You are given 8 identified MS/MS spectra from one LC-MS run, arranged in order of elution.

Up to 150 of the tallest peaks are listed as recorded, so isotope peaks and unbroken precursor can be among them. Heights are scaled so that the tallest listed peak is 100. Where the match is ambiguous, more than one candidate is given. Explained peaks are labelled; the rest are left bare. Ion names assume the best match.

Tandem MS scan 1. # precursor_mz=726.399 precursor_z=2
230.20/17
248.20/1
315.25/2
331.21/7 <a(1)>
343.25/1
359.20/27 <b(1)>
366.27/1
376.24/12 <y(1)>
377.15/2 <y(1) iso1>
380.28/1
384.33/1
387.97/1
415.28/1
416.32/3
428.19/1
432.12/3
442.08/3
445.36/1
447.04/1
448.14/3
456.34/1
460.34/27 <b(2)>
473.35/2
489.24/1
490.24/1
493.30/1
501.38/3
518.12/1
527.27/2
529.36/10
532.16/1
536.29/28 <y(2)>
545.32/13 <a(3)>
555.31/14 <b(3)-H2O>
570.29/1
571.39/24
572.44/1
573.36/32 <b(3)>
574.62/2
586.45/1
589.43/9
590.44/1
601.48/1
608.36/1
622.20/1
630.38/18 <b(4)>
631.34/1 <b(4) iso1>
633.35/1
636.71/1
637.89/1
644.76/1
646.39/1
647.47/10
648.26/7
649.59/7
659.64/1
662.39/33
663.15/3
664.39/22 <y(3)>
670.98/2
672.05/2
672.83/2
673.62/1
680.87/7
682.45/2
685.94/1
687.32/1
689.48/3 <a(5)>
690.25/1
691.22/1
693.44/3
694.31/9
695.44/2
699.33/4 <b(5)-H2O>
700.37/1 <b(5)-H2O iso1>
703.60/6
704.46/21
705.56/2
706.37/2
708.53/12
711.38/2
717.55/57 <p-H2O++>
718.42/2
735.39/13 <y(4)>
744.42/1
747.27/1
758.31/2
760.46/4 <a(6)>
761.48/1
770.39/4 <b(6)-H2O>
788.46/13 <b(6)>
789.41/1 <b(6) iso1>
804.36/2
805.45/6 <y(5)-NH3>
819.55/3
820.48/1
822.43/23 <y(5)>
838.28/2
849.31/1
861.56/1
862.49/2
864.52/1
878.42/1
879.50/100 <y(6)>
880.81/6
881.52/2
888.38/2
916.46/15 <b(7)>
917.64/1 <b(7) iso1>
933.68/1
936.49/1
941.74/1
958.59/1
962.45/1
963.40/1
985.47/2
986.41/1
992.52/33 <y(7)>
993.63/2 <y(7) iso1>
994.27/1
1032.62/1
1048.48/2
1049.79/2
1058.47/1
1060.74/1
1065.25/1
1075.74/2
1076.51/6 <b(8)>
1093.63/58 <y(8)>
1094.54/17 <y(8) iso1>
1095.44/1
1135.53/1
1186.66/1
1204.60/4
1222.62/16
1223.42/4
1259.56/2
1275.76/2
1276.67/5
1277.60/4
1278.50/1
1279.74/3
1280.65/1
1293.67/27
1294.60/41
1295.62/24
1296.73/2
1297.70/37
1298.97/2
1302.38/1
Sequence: (+229.16)-ETIGSAQC(+57.02)K(+229.16) (high, 99%)
Chemical formula: C55[13C]8H108N14[15N]2O20S
Intensity explained: 54%
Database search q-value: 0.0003
Organism: Homo sapiens
Neutral mass: 1450.783 Da
Residues the ladder does not order: none

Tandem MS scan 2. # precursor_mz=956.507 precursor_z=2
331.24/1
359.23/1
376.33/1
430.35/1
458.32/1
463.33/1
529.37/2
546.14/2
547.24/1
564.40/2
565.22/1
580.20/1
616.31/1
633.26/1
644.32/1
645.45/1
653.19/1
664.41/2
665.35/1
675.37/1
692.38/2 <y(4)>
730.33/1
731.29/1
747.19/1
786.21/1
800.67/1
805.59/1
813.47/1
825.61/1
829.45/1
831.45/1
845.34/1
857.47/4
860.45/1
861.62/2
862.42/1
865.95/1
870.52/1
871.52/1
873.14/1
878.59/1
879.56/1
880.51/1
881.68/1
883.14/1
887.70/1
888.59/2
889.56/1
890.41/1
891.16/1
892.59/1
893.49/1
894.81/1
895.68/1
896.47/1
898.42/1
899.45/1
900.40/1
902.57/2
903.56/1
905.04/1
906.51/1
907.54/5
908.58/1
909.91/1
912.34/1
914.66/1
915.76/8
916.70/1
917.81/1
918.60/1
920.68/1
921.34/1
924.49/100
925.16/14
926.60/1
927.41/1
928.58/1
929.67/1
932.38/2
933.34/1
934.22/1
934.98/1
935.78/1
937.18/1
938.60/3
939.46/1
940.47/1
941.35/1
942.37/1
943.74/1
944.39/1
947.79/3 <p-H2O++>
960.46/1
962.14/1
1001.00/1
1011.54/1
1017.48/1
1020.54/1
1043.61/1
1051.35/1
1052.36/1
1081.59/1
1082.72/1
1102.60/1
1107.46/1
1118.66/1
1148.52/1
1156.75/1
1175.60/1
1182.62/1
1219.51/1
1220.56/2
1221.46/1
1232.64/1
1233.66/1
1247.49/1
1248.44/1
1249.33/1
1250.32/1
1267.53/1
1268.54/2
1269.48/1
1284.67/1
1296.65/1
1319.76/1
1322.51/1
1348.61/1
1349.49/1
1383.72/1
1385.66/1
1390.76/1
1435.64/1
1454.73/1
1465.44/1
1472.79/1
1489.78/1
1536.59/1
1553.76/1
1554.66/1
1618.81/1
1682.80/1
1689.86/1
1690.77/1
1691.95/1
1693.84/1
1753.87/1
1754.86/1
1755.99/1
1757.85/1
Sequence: (+229.16)-EVASNTEM(+15.99)IQTSK(+229.16) (fairly high, 90%)
Chemical formula: C74[13C]8H140N18[15N]2O29S
Intensity explained: 2%
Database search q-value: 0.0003
Organism: Homo sapiens
Neutral mass: 1910.999 Da
Residues the ladder does not order: E1-I9, Q10-K13

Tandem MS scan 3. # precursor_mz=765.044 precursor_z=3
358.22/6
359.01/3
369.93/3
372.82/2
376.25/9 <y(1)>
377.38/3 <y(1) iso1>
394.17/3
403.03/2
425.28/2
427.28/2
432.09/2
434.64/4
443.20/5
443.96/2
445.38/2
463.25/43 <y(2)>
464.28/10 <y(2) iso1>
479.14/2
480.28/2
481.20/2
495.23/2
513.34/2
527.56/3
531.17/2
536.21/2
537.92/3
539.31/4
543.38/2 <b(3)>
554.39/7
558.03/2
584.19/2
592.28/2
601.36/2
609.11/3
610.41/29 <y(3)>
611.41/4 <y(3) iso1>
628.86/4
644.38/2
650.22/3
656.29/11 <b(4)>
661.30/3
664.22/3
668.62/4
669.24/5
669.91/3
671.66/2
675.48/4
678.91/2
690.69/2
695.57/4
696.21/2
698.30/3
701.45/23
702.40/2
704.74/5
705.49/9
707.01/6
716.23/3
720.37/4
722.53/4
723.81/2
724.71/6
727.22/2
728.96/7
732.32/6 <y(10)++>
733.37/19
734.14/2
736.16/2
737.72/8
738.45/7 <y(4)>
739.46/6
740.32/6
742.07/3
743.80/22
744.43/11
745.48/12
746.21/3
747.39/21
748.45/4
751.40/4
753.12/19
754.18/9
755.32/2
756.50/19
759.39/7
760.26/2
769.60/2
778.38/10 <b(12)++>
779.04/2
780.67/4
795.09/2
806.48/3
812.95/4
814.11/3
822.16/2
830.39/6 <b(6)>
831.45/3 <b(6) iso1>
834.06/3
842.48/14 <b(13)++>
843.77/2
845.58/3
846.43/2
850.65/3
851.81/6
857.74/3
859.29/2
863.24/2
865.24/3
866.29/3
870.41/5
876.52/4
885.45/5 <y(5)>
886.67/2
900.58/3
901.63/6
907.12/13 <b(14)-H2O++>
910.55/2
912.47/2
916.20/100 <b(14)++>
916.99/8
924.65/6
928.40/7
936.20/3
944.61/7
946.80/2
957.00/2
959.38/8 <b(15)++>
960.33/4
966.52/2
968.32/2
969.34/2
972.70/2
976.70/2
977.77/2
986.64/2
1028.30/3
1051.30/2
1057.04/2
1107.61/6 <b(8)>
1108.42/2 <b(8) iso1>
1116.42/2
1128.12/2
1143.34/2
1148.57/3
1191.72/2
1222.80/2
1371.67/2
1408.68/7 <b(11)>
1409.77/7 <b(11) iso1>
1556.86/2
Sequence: (+229.16)-QGQISSNYDDAM(+15.99)QFSK(+229.16) (high, 99%)
Chemical formula: C92[13C]8H155N23[15N]2O34S
Intensity explained: 36%
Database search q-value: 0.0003
Organism: Homo sapiens
Neutral mass: 2292.110 Da
Residues the ladder does not order: Q1-Q3, N7-Y8, D9-A11

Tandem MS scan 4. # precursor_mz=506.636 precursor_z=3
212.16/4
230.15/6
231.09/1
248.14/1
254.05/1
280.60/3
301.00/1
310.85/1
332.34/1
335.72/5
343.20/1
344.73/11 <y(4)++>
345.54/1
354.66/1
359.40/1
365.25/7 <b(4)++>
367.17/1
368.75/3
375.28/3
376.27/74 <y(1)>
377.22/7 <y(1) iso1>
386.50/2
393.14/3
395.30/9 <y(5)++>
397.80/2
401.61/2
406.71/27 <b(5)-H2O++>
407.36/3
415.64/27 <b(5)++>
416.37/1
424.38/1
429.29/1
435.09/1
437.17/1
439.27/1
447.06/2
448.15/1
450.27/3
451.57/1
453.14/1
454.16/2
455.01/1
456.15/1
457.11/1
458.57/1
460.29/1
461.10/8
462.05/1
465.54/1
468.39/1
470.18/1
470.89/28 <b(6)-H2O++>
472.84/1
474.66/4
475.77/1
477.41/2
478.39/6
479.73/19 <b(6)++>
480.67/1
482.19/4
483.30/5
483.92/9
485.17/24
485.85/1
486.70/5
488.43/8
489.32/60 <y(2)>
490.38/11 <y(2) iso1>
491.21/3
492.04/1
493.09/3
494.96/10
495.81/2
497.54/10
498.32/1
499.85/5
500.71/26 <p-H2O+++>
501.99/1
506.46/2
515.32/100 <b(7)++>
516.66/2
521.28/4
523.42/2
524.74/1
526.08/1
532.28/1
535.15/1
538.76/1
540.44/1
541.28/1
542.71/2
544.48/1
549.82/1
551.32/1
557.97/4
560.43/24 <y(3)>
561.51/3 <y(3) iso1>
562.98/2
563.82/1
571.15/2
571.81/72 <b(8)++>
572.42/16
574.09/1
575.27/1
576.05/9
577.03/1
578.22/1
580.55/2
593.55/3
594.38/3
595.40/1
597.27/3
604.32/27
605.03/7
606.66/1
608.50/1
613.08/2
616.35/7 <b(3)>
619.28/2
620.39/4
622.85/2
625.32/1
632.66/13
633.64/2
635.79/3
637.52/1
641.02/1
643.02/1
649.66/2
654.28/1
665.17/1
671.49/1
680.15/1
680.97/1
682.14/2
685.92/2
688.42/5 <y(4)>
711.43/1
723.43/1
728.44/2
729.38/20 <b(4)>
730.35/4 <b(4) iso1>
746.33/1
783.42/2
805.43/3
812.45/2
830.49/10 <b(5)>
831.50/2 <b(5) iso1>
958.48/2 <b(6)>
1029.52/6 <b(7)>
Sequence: (+229.16)-EQELTQAIK(+229.16) (high, 99%)
Chemical formula: C61[13C]8H118N14[15N]2O21
Intensity explained: 61%
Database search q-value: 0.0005
Organism: Homo sapiens
Neutral mass: 1516.886 Da
Residues the ladder does not order: E1-E3

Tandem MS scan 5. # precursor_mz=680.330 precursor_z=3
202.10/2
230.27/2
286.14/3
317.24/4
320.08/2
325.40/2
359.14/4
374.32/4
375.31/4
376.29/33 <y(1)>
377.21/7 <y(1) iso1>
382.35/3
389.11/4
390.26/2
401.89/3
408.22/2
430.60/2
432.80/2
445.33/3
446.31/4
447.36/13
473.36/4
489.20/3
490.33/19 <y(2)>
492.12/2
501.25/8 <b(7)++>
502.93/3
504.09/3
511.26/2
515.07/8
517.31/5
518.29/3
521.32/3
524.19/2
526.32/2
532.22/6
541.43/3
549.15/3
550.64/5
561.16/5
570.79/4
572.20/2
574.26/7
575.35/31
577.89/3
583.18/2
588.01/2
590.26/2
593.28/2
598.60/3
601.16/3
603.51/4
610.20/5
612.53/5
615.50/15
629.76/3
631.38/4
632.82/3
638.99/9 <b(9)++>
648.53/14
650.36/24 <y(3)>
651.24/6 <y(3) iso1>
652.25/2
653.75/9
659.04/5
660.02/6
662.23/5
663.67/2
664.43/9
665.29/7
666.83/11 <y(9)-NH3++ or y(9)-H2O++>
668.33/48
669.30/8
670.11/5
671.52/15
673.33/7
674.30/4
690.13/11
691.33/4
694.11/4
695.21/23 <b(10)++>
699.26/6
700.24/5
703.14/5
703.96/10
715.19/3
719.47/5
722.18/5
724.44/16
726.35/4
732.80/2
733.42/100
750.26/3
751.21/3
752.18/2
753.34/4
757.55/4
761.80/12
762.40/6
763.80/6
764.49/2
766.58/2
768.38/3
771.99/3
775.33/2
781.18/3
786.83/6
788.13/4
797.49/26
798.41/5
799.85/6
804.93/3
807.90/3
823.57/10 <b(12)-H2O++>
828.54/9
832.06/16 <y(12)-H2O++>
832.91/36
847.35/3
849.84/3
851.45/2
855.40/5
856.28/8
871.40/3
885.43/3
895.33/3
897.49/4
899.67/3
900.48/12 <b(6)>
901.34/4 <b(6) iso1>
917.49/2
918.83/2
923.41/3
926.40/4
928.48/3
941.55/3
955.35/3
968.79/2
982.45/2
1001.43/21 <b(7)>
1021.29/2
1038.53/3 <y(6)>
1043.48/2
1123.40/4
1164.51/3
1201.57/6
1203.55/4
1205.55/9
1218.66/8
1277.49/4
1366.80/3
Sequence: (+229.16)-EGNC(+57.02)PLTC(+57.02)DLC(+57.02)NK(+229.16) (high, 99%)
Chemical formula: C77[13C]8H141N21[15N]2O28S3
Intensity explained: 20%
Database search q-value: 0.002
Organism: Homo sapiens
Neutral mass: 2037.968 Da
Residues the ladder does not order: E1-L6, C8-D9

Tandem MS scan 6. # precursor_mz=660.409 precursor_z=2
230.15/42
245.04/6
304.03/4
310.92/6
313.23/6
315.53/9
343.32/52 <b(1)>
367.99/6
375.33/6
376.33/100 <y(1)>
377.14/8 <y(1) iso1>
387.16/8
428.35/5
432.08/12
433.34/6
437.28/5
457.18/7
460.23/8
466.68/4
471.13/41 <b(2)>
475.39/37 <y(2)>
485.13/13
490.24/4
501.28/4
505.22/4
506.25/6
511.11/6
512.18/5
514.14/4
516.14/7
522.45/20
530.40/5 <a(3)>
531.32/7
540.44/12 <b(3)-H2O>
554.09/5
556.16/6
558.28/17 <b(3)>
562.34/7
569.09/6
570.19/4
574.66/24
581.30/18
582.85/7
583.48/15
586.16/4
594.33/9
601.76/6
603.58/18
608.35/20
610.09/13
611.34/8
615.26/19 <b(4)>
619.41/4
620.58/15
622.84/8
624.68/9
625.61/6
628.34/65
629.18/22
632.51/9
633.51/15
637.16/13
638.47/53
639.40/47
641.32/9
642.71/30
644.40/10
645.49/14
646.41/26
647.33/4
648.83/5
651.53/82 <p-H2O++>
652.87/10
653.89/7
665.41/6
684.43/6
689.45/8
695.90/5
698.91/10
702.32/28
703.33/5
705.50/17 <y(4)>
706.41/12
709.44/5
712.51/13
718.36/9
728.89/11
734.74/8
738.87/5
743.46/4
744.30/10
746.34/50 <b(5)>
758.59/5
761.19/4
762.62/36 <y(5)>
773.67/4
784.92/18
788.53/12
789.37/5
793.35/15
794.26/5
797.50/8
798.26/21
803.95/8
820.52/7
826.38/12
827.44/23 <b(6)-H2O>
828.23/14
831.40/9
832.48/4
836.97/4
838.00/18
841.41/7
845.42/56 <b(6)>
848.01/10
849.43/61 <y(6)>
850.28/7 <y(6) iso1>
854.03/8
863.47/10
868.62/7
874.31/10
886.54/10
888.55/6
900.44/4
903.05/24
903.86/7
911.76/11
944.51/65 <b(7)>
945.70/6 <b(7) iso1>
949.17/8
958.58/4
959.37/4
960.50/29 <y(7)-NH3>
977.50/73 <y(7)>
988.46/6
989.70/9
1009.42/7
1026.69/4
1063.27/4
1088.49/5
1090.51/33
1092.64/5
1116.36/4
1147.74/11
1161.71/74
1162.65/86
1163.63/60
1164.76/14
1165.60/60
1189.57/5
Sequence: (+229.16)-LQSGMVVK(+229.16) (high, 99%)
Chemical formula: C53[13C]8H108N12[15N]2O15S
Intensity explained: 33%
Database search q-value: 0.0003
Organism: Homo sapiens
Neutral mass: 1318.803 Da
Residues the ladder does not order: none

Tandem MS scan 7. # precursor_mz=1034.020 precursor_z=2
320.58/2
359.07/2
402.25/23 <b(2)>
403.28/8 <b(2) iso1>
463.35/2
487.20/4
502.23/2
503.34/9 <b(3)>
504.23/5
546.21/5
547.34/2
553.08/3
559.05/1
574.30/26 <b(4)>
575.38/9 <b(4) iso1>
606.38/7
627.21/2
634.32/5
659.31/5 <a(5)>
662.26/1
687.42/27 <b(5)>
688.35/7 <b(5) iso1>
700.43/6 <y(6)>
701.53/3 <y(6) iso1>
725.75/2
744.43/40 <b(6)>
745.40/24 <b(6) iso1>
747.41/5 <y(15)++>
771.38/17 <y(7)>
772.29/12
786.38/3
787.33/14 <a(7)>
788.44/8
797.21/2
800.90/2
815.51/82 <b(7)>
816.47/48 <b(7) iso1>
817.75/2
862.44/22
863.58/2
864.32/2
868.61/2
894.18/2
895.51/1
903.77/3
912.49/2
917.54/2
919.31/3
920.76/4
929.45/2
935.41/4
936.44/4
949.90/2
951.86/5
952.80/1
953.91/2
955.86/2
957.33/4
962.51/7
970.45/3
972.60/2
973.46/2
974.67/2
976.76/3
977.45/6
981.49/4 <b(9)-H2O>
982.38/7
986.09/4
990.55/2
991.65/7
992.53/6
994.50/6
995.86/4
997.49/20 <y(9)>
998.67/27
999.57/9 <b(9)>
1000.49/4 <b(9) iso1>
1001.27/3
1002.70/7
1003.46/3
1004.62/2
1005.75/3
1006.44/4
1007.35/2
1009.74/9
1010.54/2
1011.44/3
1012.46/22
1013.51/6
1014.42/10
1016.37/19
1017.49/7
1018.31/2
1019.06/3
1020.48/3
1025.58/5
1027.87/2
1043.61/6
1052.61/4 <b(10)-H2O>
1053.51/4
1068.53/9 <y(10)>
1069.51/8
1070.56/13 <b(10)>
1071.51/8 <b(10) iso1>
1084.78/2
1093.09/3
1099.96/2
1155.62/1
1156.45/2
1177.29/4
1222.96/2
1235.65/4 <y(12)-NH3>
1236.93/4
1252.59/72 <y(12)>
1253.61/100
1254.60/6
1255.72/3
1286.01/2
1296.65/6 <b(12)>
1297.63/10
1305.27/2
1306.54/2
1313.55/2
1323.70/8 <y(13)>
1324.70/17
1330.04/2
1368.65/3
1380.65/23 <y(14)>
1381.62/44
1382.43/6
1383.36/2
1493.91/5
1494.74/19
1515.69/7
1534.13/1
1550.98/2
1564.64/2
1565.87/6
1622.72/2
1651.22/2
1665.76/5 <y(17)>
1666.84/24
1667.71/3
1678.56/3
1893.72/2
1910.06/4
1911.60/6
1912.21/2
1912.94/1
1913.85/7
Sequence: (+229.16)-GDTALGAPSAPEAFYAGSR (high, 99%)
Chemical formula: C88[13C]4H140N23[15N]O30
Intensity explained: 44%
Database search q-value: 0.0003
Organism: Homo sapiens
Neutral mass: 2066.025 Da
Residues the ladder does not order: G1-D2, P8-S9, P11-E12, F14-R19

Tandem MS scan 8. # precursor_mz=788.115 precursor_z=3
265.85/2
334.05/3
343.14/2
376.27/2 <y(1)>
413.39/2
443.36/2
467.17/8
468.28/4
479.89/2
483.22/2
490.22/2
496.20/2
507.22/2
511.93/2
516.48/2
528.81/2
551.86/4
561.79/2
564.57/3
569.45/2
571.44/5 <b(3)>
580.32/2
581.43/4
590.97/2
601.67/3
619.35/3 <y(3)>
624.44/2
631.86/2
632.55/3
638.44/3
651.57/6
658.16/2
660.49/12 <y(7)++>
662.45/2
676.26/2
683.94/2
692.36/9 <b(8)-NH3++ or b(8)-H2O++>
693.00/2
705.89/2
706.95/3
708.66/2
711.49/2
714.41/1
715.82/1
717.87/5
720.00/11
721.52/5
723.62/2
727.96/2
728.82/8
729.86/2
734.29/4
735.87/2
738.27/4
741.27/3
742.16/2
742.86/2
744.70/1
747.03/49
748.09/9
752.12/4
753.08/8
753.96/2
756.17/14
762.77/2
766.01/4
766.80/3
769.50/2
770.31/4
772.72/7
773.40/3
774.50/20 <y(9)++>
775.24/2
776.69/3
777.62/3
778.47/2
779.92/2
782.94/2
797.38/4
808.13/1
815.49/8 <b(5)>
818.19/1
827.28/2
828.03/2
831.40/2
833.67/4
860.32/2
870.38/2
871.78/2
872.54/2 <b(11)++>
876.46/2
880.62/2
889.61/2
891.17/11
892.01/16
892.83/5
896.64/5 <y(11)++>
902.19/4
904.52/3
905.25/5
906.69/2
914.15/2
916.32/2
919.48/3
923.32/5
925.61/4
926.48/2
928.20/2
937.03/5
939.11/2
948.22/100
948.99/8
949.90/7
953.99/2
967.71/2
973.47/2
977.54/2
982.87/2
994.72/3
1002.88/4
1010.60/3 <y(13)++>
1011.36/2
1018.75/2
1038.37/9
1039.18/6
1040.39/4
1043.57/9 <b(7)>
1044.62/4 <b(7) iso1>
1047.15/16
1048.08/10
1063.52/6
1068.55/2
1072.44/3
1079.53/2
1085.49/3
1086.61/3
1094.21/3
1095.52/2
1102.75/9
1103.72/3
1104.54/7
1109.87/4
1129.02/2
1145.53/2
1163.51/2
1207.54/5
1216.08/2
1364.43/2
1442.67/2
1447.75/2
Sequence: (+229.16)-LLDEDLDK(+229.16)TLEENK(+229.16) (high, 99%)
Chemical formula: C95[13C]12H179N20[15N]3O35
Intensity explained: 12%
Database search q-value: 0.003
Organism: Homo sapiens
Neutral mass: 2361.323 Da
Residues the ladder does not order: L2-D3, E4-D5, L6-D7, K8-E11, E12-N13

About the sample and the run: Sample from Homo sapiens. The sample: fraction: 18. The proteins were cleaved with trypsin. The measurements used Orbitrap Fusion Lumos as the mass spectrometer and CID for fragmentation. Fragments were measured at unit resolution, so match them within 0.5 m/z.